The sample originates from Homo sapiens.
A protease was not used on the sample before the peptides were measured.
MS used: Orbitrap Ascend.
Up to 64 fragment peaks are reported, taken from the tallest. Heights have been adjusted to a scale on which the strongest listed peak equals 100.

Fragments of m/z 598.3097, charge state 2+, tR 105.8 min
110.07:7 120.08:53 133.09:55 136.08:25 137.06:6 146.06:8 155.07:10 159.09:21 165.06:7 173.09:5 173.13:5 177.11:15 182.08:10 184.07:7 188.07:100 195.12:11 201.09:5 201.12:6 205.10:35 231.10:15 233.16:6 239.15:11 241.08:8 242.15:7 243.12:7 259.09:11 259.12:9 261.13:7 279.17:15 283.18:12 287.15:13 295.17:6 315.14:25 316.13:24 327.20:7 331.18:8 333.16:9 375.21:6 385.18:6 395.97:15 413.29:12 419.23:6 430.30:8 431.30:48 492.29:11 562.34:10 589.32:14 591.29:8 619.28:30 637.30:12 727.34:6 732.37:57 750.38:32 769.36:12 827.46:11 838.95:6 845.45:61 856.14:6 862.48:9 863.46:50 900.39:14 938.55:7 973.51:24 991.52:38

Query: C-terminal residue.
Tryptophan, i.e. W.

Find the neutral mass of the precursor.
First m/z − 1.00728, then × 2: 1194.605 Da.

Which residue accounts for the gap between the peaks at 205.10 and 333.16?
Spacing 128.06 -> glutamine (Q), residue mass 128.06.

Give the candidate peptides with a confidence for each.
* EELQHLLQW (confident)

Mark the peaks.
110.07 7 imm. H
120.08 53 unassigned
133.09 55 unassigned
136.08 25 unassigned
137.06 6 unassigned
146.06 8 unassigned
155.07 10 unassigned
159.09 21 imm. W
165.06 7 unassigned
173.09 5 unassigned
173.13 5 unassigned
177.11 15 unassigned
182.08 10 unassigned
184.07 7 unassigned
188.07 100 unassigned
195.12 11 unassigned
201.09 5 unassigned
201.12 6 unassigned
205.10 35 y1
231.10 15 a2
233.16 6 unassigned
239.15 11 unassigned
241.08 8 b2-H2O
242.15 7 unassigned
243.12 7 unassigned
259.09 11 b2
259.12 9 unassigned
261.13 7 unassigned
279.17 15 unassigned
283.18 12 unassigned
287.15 13 unassigned
295.17 6 unassigned
315.14 25 y2-H2O
316.13 24 y2-NH3
327.20 7 unassigned
331.18 8 unassigned
333.16 9 y2
375.21 6 unassigned
385.18 6 unassigned
395.97 15 unassigned
413.29 12 unassigned
419.23 6 unassigned
430.30 8 unassigned
431.30 48 unassigned
492.29 11 LQHL internal
562.34 10 unassigned
589.32 14 unassigned
591.29 8 unassigned
619.28 30 b5-H2O
637.30 12 b5
727.34 6 unassigned
732.37 57 b6-H2O
750.38 32 b6
769.36 12 unassigned
827.46 11 unassigned
838.95 6 unassigned
845.45 61 b7-H2O
856.14 6 unassigned
862.48 9 unassigned
863.46 50 b7
900.39 14 unassigned
938.55 7 unassigned
973.51 24 b8-H2O
991.52 38 b8

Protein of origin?
Phosphatidylinositol N-acetylglucosaminyltransferase subunit Q (PIGQ, Q9BRB3), residues 318 to 326.

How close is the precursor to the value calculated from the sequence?
With a calculated m/z of 598.3089, the error comes to +1.3 ppm.

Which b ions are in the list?
b2, b5, b6, b7 and b8.